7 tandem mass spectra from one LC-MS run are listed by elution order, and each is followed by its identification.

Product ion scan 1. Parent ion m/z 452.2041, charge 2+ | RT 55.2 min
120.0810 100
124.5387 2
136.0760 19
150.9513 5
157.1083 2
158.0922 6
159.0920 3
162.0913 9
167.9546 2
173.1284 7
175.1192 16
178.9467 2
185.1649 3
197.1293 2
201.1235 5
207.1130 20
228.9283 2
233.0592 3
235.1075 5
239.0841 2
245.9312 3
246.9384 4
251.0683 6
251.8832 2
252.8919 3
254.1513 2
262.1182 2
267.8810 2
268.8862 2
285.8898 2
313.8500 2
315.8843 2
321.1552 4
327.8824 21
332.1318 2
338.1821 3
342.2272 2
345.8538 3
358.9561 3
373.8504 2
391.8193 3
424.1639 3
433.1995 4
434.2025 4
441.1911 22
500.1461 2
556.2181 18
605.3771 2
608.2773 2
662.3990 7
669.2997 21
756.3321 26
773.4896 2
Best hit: FSLDCYR
Estimated confidence: 90%
Alternatives: none
Species: Echinicola pacifica
Ion assignments:
120.0810 100 Imm-F
124.5387 2 unknown
136.0760 19 Imm-Y
150.9513 5 unknown
157.1083 2 y(1)-H2O+
158.0922 6 y(1)-NH3+
159.0920 3 unknown
162.0913 9 unknown
167.9546 2 unknown
173.1284 7 internal SL-CO
175.1192 16 y(1)+
178.9467 2 unknown
185.1649 3 unknown
197.1293 2 unknown
201.1235 5 internal SL
207.1130 20 a(2)+
228.9283 2 unknown
233.0592 3 unknown
235.1075 5 b(2)+
239.0841 2 unknown
245.9312 3 unknown
246.9384 4 unknown
251.0683 6 unknown
251.8832 2 unknown
252.8919 3 unknown
254.1513 2 unknown
262.1182 2 unknown
267.8810 2 unknown
268.8862 2 unknown
285.8898 2 unknown
313.8500 2 unknown
315.8843 2 unknown
321.1552 4 y(2)-NH3+
327.8824 21 unknown
332.1318 2 unknown
338.1821 3 y(2)+
342.2272 2 unknown
345.8538 3 unknown
358.9561 3 unknown
373.8504 2 unknown
391.8193 3 unknown
424.1639 3 y(3)-NH3+
433.1995 4 unknown
434.2025 4 unknown
441.1911 22 y(3)+
500.1461 2 unknown
556.2181 18 y(4)+
605.3771 2 unknown
608.2773 2 unknown
662.3990 7 unknown
669.2997 21 y(5)+
756.3321 26 y(6)+
773.4896 2 unknown

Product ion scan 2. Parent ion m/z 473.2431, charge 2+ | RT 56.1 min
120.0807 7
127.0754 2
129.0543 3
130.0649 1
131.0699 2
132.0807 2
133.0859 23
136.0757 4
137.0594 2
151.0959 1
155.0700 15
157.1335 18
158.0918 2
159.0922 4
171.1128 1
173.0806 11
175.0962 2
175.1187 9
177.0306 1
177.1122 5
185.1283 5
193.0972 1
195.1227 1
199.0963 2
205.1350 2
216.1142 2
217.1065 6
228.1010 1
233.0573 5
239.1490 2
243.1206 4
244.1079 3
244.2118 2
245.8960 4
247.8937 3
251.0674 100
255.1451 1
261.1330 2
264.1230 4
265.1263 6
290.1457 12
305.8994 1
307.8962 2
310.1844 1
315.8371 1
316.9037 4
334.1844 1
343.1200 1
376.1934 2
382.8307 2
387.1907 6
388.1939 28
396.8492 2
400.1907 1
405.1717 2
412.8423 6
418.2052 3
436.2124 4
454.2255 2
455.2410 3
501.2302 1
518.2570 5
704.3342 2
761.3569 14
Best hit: ALGWIDDR
Estimated confidence: 99%
Alternatives: none
Mods: none
Precursor mass error: +0.1 ppm
Share of listed intensity explained: 19%
Species: Echinicola pacifica
Residues the ladder does not order: A1-L2
Ion assignments:
120.0807 7 unknown
127.0754 2 unknown
129.0543 3 unknown
130.0649 1 unknown
131.0699 2 unknown
132.0807 2 unknown
133.0859 23 unknown
136.0757 4 unknown
137.0594 2 unknown
151.0959 1 unknown
155.0700 15 unknown
157.1335 18 a(2)+
158.0918 2 y(1)-NH3+
159.0922 4 Imm-W
171.1128 1 unknown
173.0806 11 unknown
175.0962 2 unknown
175.1187 9 y(1)+
177.0306 1 unknown
177.1122 5 unknown
185.1283 5 b(2)+
193.0972 1 unknown
195.1227 1 unknown
199.0963 2 unknown
205.1350 2 unknown
216.1142 2 unknown
217.1065 6 unknown
228.1010 1 unknown
233.0573 5 unknown
239.1490 2 unknown
243.1206 4 unknown
244.1079 3 unknown
244.2118 2 unknown
245.8960 4 unknown
247.8937 3 unknown
251.0674 100 unknown
255.1451 1 unknown
261.1330 2 unknown
264.1230 4 unknown
265.1263 6 unknown
290.1457 12 y(2)+
305.8994 1 unknown
307.8962 2 unknown
310.1844 1 unknown
315.8371 1 unknown
316.9037 4 unknown
334.1844 1 unknown
343.1200 1 unknown
376.1934 2 unknown
382.8307 2 unknown
387.1907 6 unknown
388.1939 28 unknown
396.8492 2 unknown
400.1907 1 unknown
405.1717 2 y(3)+
412.8423 6 unknown
418.2052 3 unknown
436.2124 4 unknown
454.2255 2 unknown
455.2410 3 unknown
501.2302 1 y(4)-NH3+
518.2570 5 y(4)+
704.3342 2 y(5)+
761.3569 14 y(6)+

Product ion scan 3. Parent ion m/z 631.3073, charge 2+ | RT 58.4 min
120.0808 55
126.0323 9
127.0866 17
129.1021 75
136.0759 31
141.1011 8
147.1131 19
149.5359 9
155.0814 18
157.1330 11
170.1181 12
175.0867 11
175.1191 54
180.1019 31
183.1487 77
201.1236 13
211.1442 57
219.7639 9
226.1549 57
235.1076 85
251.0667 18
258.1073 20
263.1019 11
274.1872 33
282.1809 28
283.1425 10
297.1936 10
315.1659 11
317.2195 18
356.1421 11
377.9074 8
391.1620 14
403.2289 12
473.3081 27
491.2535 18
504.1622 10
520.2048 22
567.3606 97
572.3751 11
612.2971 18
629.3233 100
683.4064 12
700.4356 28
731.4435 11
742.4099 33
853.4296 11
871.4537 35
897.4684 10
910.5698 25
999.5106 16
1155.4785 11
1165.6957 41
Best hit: DFQELPEEVR
Estimated confidence: 99%
Alternatives: none
Mods: none
Precursor mass error: +1.1 ppm
Share of listed intensity explained: 38%
Species: Echinicola pacifica
Residues the ladder does not order: D1-F2, P6-E7
Ion assignments:
120.0808 55 Imm-F
126.0323 9 unknown
127.0866 17 unknown
129.1021 75 unknown
136.0759 31 unknown
141.1011 8 unknown
147.1131 19 unknown
149.5359 9 unknown
155.0814 18 unknown
157.1330 11 unknown
170.1181 12 unknown
175.0867 11 unknown
175.1191 54 y(1)+
180.1019 31 unknown
183.1487 77 unknown
201.1236 13 unknown
211.1442 57 unknown
219.7639 9 unknown
226.1549 57 unknown
235.1076 85 a(2)+
251.0667 18 unknown
258.1073 20 unknown
263.1019 11 b(2)+
274.1872 33 y(2)+
282.1809 28 unknown
283.1425 10 unknown
297.1936 10 unknown
315.1659 11 y(5)++
317.2195 18 unknown
356.1421 11 internal PEE
377.9074 8 unknown
391.1620 14 b(3)+
403.2289 12 y(3)+
473.3081 27 unknown
491.2535 18 y(8)-H2O++
504.1622 10 unknown
520.2048 22 b(4)+
567.3606 97 unknown
572.3751 11 unknown
612.2971 18 y(5)-NH3+
629.3233 100 y(5)+
683.4064 12 unknown
700.4356 28 unknown
731.4435 11 unknown
742.4099 33 y(6)+
853.4296 11 unknown
871.4537 35 y(7)+
897.4684 10 unknown
910.5698 25 unknown
999.5106 16 y(8)+
1155.4785 11 unknown
1165.6957 41 unknown

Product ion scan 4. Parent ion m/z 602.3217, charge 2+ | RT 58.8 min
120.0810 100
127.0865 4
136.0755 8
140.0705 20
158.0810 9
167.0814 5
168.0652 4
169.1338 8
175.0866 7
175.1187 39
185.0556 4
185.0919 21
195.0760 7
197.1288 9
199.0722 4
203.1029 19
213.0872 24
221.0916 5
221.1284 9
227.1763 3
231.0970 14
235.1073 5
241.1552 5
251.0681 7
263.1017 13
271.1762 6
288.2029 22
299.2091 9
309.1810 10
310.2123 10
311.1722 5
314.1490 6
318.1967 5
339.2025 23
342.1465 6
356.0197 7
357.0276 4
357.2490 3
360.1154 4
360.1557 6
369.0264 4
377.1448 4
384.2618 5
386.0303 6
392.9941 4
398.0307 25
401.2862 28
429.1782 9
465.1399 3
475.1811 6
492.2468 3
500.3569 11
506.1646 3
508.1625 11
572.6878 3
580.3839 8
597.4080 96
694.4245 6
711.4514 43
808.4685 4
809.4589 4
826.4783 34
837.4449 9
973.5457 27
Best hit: ETFDNPVIIR
Estimated confidence: 99%
Alternatives: none
Mods: none
Precursor mass error: -0.6 ppm
Share of listed intensity explained: 68%
Species: Echinicola pacifica
Residues the ladder does not order: E1-T2
Ion assignments:
120.0810 100 Imm-F
127.0865 4 unknown
136.0755 8 unknown
140.0705 20 unknown
158.0810 9 unknown
167.0814 5 unknown
168.0652 4 unknown
169.1338 8 internal PV-CO
175.0866 7 unknown
175.1187 39 y(1)+
185.0556 4 unknown
185.0919 21 unknown
195.0760 7 unknown
197.1288 9 internal PV
199.0722 4 unknown
203.1029 19 a(2)+
213.0872 24 b(2)-H2O+
221.0916 5 unknown
221.1284 9 unknown
227.1763 3 internal II
231.0970 14 b(2)+
235.1073 5 internal FD-CO
241.1552 5 unknown
251.0681 7 unknown
263.1017 13 internal FD
271.1762 6 y(2)-NH3+
288.2029 22 y(2)+
299.2091 9 y(5)++
309.1810 10 unknown
310.2123 10 internal PVI
311.1722 5 internal NPV
314.1490 6 unknown
318.1967 5 unknown
339.2025 23 unknown
342.1465 6 unknown
356.0197 7 unknown
357.0276 4 unknown
357.2490 3 unknown
360.1154 4 unknown
360.1557 6 b(3)-H2O+
369.0264 4 unknown
377.1448 4 internal FDN
384.2618 5 y(3)-NH3+
386.0303 6 unknown
392.9941 4 unknown
398.0307 25 unknown
401.2862 28 y(3)+
429.1782 9 unknown
465.1399 3 unknown
475.1811 6 b(4)-H2O+
492.2468 3 unknown
500.3569 11 y(4)+
506.1646 3 unknown
508.1625 11 unknown
572.6878 3 unknown
580.3839 8 y(5)-NH3+
597.4080 96 y(5)+
694.4245 6 y(6)-NH3+
711.4514 43 y(6)+
808.4685 4 y(7)-H2O+
809.4589 4 y(7)-NH3+
826.4783 34 y(7)+
837.4449 9 unknown
973.5457 27 y(8)+

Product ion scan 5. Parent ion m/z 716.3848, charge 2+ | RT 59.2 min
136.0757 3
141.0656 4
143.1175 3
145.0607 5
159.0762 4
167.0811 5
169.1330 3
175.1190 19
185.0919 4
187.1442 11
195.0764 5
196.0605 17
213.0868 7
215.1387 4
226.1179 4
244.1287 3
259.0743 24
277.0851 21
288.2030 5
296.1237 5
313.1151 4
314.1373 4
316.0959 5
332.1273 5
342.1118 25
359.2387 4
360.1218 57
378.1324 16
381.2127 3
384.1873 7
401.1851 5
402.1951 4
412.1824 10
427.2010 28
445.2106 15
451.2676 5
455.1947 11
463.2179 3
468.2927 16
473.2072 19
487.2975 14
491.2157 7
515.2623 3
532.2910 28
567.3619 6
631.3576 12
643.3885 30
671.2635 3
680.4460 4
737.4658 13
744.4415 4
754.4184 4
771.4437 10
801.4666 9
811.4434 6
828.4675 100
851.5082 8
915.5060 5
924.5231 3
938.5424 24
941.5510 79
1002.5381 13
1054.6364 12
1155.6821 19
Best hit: EM(ox)TIIGQGVGAALR
Estimated confidence: 99%
Alternatives: none
Mods: oxidation on M2
Precursor mass error: -0.1 ppm
Share of listed intensity explained: 58%
Species: Echinicola pacifica
Residues the ladder does not order: E1-M2, G8-V9, G10-A11
Ion assignments:
136.0757 3 unknown
141.0656 4 unknown
143.1175 3 unknown
145.0607 5 unknown
159.0762 4 unknown
167.0811 5 unknown
169.1330 3 unknown
175.1190 19 y(1)+
185.0919 4 unknown
187.1442 11 internal TI-CO
195.0764 5 unknown
196.0605 17 unknown
213.0868 7 b(2)-CH4SO+
215.1387 4 internal TI
226.1179 4 unknown
244.1287 3 unknown
259.0743 24 b(2)-H2O+
277.0851 21 b(2)+
288.2030 5 y(2)+
296.1237 5 unknown
313.1151 4 unknown
314.1373 4 unknown
316.0959 5 unknown
332.1273 5 unknown
342.1118 25 unknown
359.2387 4 y(3)+
360.1218 57 b(3)-H2O+
378.1324 16 b(3)+
381.2127 3 unknown
384.1873 7 unknown
401.1851 5 unknown
402.1951 4 unknown
412.1824 10 unknown
427.2010 28 unknown
445.2106 15 unknown
451.2676 5 unknown
455.1947 11 unknown
463.2179 3 a(4)+
468.2927 16 unknown
473.2072 19 b(4)-H2O+
487.2975 14 y(5)+
491.2157 7 b(4)+
515.2623 3 unknown
532.2910 28 unknown
567.3619 6 unknown
631.3576 12 unknown
643.3885 30 y(7)+
671.2635 3 unknown
680.4460 4 unknown
737.4658 13 unknown
744.4415 4 unknown
754.4184 4 y(8)-NH3+
771.4437 10 y(8)+
801.4666 9 unknown
811.4434 6 y(9)-NH3+
828.4675 100 y(9)+
851.5082 8 unknown
915.5060 5 unknown
924.5231 3 y(10)-NH3+
938.5424 24 unknown
941.5510 79 y(10)+
1002.5381 13 unknown
1054.6364 12 y(11)+
1155.6821 19 y(12)+

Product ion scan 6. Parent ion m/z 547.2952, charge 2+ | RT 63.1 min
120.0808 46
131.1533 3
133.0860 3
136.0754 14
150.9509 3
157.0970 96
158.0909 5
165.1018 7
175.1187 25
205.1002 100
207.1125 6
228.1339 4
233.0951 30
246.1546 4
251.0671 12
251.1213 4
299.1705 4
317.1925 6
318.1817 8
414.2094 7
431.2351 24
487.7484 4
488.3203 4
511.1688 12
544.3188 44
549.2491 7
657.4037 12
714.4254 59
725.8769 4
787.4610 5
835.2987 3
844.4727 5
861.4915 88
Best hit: TMFGIINAAR
Estimated confidence: 99%
Alternatives: none
Mods: none
Precursor mass error: +0.8 ppm
Share of listed intensity explained: 72%
Species: Echinicola pacifica
Residues the ladder does not order: T1-M2
Ion assignments:
120.0808 46 Imm-F
131.1533 3 unknown
133.0860 3 unknown
136.0754 14 unknown
150.9509 3 unknown
157.0970 96 unknown
158.0909 5 y(1)-NH3+
165.1018 7 unknown
175.1187 25 y(1)+
205.1002 100 a(2)+
207.1125 6 unknown
228.1339 4 internal IN
233.0951 30 b(2)+
246.1546 4 y(2)+
251.0671 12 unknown
251.1213 4 unknown
299.1705 4 internal INA
317.1925 6 y(3)+
318.1817 8 internal FGI
414.2094 7 y(4)-NH3+
431.2351 24 y(4)+
487.7484 4 unknown
488.3203 4 unknown
511.1688 12 unknown
544.3188 44 y(5)+
549.2491 7 unknown
657.4037 12 y(6)+
714.4254 59 y(7)+
725.8769 4 unknown
787.4610 5 unknown
835.2987 3 unknown
844.4727 5 y(8)-NH3+
861.4915 88 y(8)+

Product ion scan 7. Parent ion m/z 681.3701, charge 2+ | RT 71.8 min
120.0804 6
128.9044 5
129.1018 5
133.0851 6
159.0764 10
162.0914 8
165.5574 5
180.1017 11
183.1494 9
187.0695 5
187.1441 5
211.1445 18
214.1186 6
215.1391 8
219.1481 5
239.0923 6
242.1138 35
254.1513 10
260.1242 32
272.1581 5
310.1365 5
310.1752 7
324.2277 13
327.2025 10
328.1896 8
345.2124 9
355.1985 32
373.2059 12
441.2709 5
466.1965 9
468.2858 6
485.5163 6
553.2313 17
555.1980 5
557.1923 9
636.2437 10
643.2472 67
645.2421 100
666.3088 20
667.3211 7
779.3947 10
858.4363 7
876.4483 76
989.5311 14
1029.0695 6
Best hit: TGTLLPILSSECK
Estimated confidence: 90%
Alternatives: none
Species: Echinicola pacifica
Ion assignments:
120.0804 6 unknown
128.9044 5 unknown
129.1018 5 y(1)-H2O+
133.0851 6 unknown
159.0764 10 b(2)+
162.0914 8 unknown
165.5574 5 unknown
180.1017 11 unknown
183.1494 9 internal LP-CO
187.0695 5 unknown
187.1441 5 internal TL-CO
211.1445 18 internal LP
214.1186 6 unknown
215.1391 8 internal TL
219.1481 5 unknown
239.0923 6 unknown
242.1138 35 b(3)-H2O+
254.1513 10 internal GTL-H2O
260.1242 32 b(3)+
272.1581 5 internal GTL
310.1365 5 unknown
310.1752 7 unknown
324.2277 13 internal LLP
327.2025 10 unknown
328.1896 8 unknown
345.2124 9 a(4)+
355.1985 32 b(4)-H2O+
373.2059 12 b(4)+
441.2709 5 unknown
466.1965 9 y(4)+
468.2858 6 b(5)-H2O+
485.5163 6 unknown
553.2313 17 y(5)+
555.1980 5 unknown
557.1923 9 unknown
636.2437 10 unknown
643.2472 67 unknown
645.2421 100 unknown
666.3088 20 y(6)+
667.3211 7 unknown
779.3947 10 y(7)+
858.4363 7 y(8)-H2O+
876.4483 76 y(8)+
989.5311 14 y(9)+
1029.0695 6 unknown

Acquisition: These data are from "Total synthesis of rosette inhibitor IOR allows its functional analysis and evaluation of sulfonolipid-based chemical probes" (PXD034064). For digestion, trypsin was used.